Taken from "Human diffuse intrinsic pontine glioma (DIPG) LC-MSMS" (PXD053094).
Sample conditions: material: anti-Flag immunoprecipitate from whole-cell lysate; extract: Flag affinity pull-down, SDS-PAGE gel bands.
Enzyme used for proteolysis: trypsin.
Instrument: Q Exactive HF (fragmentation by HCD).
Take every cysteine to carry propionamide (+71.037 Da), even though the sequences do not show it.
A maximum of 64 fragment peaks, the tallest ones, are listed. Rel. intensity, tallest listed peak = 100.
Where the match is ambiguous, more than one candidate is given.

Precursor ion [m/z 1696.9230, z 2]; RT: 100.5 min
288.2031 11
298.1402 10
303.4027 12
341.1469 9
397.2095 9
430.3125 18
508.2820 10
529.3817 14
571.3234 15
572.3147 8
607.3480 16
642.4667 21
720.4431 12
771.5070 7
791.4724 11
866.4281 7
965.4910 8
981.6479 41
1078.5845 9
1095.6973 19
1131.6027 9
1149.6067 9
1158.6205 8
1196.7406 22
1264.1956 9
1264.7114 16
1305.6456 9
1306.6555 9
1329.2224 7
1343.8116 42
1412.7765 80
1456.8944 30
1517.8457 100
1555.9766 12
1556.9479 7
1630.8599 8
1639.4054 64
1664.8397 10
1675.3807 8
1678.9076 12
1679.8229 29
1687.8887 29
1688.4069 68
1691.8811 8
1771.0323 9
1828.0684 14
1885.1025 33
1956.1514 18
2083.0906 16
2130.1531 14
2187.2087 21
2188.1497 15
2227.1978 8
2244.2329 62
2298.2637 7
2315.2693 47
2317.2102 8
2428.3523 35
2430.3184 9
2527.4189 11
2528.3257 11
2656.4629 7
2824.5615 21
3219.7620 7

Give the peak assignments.
| m/z | ion |
|---|---|
| 288.2031 | y2 |
| 430.3125 | y3 |
| 529.3817 | y4 |
| 642.4667 | y5 |
| 771.5070 | y6 |
| 981.6479 | y8 |
| 1095.6973 | y9 |
| 1196.7406 | y10 |
| 1343.8116 | y11 |
| 1456.8944 | y12 |
| 1555.9766 | y13 |
| 1771.0323 | y15 |
| 1828.0684 | y16 |
| 1885.1025 | y17 |
| 1956.1514 | y18 |
| 2130.1531 | y19 |
| 2187.2087 | y20 |
| 2244.2329 | y21 |
| 2315.2693 | y22 |
| 2428.3523 | y23 |
| 2527.4189 | y24 |
| 1264.1956 | y24^2 |
| 2656.4629 | y25 |
| 2824.5615 | y27 |
| 1412.7765 | y27^2 |
| 1517.8457 | y29^2 |
| 1639.4054 | y32^2 |
| 866.4281 | b9 |
| 965.4910 | b10 |
| 1078.5845 | b11 |
| 1149.6067 | b12 |
| 2227.1978 | y21-NH3 |
| 2298.2637 | y22-NH3 |
| 341.1469 | b4-H2O |
| 1131.6027 | b12-H2O |
| 1687.8887 | parent-H2O^2 |
| 1688.4069 | parent-NH3^2 |
| 298.1402 | internal PAE |
| 397.2095 | internal PAEV |
| 508.2820 | internal PLPAE |
| 607.3480 | internal PLPAEV |

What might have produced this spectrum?
DGSVPLPAEVLAGGCAGGSQVIFTNPLEIVK(me)IR (high, 90%)

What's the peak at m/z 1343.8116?
At m/z 1343.8116: y11, corresponding to the last 11 residues (FTNPLEIVKIR), charge 1+.

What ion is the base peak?
For m/z 1517.8457, the assignment is y29^2: the last 29 residues (PLPAEVLAGGCAGGSQVIFTNPLEIVKIR), charge 2+.

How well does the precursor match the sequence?
Since the calculated m/z is 1696.9160, the error works out to +4.2 ppm.

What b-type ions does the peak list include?
b9, b10, b11 and b12.